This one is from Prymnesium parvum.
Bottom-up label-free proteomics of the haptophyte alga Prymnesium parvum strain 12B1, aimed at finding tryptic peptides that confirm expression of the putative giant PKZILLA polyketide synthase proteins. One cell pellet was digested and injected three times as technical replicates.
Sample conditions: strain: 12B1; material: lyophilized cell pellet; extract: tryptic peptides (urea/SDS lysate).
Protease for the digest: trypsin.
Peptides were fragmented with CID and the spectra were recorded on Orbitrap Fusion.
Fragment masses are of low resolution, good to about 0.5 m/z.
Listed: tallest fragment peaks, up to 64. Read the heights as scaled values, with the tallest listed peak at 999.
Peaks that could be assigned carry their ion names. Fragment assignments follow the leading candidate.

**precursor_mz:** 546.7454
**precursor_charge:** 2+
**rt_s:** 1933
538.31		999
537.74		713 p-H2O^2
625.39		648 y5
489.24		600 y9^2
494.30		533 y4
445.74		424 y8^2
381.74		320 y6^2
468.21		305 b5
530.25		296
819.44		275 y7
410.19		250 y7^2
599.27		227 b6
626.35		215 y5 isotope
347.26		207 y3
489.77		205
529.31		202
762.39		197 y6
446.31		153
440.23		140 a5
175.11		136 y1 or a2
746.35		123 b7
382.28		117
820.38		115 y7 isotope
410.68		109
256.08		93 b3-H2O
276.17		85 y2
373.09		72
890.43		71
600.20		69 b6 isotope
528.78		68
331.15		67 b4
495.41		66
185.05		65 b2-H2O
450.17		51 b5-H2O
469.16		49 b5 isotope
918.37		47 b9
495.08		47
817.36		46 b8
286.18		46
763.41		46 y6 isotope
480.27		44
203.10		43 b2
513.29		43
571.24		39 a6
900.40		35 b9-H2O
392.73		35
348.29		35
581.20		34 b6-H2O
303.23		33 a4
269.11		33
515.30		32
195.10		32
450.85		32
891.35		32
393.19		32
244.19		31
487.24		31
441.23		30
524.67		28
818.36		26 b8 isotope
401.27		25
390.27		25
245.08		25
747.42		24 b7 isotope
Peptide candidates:
1) DSAGHMFATR, 99%
Formula: C45H69N15O15S
Calculated mass: 1091.4818 Da
Precursor mass error: -5.1 ppm
Share of listed intensity explained: 68%
Cleavages seen: 9 of 9
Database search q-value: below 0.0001
Protein match: 40S ribosomal protein S4 (AB1Y20_009861, A0AB34K5G3)
Protein positions: 212-221
Measured neutral mass: 1091.476 Da
Residues whose order the peaks leave open: none